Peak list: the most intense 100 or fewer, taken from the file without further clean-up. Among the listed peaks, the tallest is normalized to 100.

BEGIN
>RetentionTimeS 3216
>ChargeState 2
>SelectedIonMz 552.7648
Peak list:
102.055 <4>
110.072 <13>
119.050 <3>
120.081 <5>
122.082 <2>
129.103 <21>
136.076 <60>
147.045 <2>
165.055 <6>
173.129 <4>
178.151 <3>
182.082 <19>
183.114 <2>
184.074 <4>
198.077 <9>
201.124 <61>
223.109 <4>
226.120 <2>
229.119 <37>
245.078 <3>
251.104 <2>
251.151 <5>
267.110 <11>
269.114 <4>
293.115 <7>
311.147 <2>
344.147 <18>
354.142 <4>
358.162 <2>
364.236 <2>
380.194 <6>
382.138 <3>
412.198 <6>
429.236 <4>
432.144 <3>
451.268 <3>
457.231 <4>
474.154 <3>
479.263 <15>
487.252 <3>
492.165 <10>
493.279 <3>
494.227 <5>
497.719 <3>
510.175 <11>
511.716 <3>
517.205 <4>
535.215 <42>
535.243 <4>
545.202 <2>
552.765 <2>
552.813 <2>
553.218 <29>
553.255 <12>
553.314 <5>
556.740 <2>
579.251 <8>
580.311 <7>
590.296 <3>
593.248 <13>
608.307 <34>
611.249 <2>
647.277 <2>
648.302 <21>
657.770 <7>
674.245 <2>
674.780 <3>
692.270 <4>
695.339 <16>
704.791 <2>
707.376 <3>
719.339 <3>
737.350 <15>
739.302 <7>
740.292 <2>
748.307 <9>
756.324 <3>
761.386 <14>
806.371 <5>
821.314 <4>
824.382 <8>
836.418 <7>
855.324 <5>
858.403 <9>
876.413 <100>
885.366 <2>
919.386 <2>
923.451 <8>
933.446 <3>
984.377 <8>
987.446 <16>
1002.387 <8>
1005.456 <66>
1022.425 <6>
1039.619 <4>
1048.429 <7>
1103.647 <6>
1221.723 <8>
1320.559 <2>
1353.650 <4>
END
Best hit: VEDIIHESY (confidence 99%)
Modifications: none | Share of listed intensity explained: 58% | Bond coverage: 8 of 8 | Protein: ATP-dependent RNA helicase DDX50 (DDX50, Q9BQ39) | Location: 304-312 | Taxon: Homo sapiens | Precursor neutral mass: 1103.515 Da | Stretches of unproven order: none
Peak assignments:
Imm-E 102.055
Imm-H 110.072
Imm-Y 136.076
y1+ 182.082
a2+ 201.124
b2+ 229.119
int. ED 245.078
y2-H2O+ 251.104
int. IH 251.151
int. HE 267.110
y2+ 269.114
b3+ 344.147
int. HES 354.142
int. EDI 358.162
int. IIH 364.236
int. IHE 380.194
a4+ 429.236
b4+ 457.231
int. DIIH 479.263
int. IIHE 493.279
y8-H2O++ 494.227
y4-H2O+ 517.205
y4+ 535.215
prec++ 552.765
y5+ 648.302
b6+ 707.376
y6+ 761.386
b7+ 836.418
y7-H2O+ 858.403
y7+ 876.413
b8+ 923.451
y8-H2O+ 987.446
y8+ 1005.456

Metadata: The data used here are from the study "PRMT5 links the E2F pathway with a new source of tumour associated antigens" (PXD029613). The sample under study is from Homo sapiens. A protease was not used on the sample before the peptides were measured. MS used: Orbitrap Fusion Lumos.